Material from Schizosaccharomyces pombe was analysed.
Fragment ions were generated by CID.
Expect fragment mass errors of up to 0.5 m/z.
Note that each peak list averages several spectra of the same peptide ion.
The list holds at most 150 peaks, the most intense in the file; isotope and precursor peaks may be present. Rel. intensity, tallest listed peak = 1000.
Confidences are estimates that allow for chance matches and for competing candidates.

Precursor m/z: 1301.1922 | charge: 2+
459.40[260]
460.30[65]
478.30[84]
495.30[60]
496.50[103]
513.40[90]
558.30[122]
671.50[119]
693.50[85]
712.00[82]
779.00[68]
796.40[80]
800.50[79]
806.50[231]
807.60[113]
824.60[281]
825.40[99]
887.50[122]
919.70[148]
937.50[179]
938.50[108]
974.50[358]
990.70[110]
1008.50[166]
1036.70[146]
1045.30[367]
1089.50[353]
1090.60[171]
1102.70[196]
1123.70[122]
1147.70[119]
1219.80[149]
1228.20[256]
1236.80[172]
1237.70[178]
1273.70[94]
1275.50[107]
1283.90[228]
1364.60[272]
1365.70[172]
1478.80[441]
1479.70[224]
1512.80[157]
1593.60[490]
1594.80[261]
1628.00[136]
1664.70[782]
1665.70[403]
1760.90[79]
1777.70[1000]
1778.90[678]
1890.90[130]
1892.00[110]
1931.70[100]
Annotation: 1777.70 (y(17)) | 1664.70 (y(16)) | 1593.60 (y(15)) | 1478.80 (y(14)) | 1665.70 (y(16) 13C) | 1045.30 (y(20)++) | 974.50 (y(9)) | 1089.50 (y(10)) | 824.60 (b(8)) | 1364.60 (y(13)) | 459.40 (y(4)) | 806.50 (b(8)-H2O) | 1479.70 (y(14) 13C) | 937.50 (b(9)) | 1237.70 (b(12)) | 1236.80 (y(11)) | 1090.60 (y(10) 13C) | 1008.50 (b(10)) | 1512.80 (b(15)) | 919.70 (b(9)-H2O) | 1628.00 (b(16)) | 1890.90 (y(18)) | 558.30 (y(5)) | 1123.70 (b(11)) | 887.50 (y(8)) | 671.50 (y(6)) | 807.60 (b(8)-H2O 13C) | 990.70 (b(10)-H2O) | 1892.00 (y(18) 13C) | 938.50 (b(9) 13C) | 825.40 (b(8) 13C) | 513.40 (b(5)) | 693.50 (b(7)-H2O) | 796.40 (a(8)) | 800.50 (y(7)) | 1760.90 (y(17)-NH3) | 460.30 (y(4) 13C) | 495.30 (b(5)-H2O)
Candidates:
- ALSQLPTILADNAGFDSSELVAQLK, probability 99%
Mods: none; Molecular formula: C115H189N29O39; Share of listed intensity explained: 75%; Backbone bonds with an ion: 15 of 24; Species: Schizosaccharomyces pombe